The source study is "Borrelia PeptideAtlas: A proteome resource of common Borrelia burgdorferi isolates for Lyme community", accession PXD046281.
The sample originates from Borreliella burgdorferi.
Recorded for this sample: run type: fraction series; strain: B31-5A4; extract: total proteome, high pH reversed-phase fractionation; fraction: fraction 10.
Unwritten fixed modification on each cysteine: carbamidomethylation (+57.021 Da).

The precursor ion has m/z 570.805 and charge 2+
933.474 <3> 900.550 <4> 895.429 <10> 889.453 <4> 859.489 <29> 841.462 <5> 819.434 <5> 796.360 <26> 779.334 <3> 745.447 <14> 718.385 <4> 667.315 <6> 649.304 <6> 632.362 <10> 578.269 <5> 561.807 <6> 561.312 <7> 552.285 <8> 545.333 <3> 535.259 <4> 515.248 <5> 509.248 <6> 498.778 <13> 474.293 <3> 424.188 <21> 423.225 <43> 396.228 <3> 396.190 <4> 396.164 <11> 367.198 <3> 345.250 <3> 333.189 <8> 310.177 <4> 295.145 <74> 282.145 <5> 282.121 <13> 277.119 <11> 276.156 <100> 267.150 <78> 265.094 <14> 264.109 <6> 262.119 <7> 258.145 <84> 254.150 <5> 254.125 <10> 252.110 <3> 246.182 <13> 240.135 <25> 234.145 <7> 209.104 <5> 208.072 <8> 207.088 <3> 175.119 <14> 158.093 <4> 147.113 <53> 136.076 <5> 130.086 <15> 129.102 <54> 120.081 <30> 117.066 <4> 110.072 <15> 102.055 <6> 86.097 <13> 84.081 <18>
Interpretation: KELSIM(+15.99)FEK - 99%
PTMs: oxidation on M6
Matched intensity: 46%
Bond coverage: 4 of 8
Neutral mass: 1139.595 Da
Residues whose order the peaks leave open: K1-E2, L3-M6
Peak labels: 84.081: imm K-17, 86.097: imm L/I, 102.055: imm E, 120.081: imm F, 129.102: y1-18, 130.086: y1-17, 147.113: y1, 240.135: b2-18, 258.145: b2, 276.156: y2, 277.119: y4-17(2+), 423.225: y3, 718.385: b6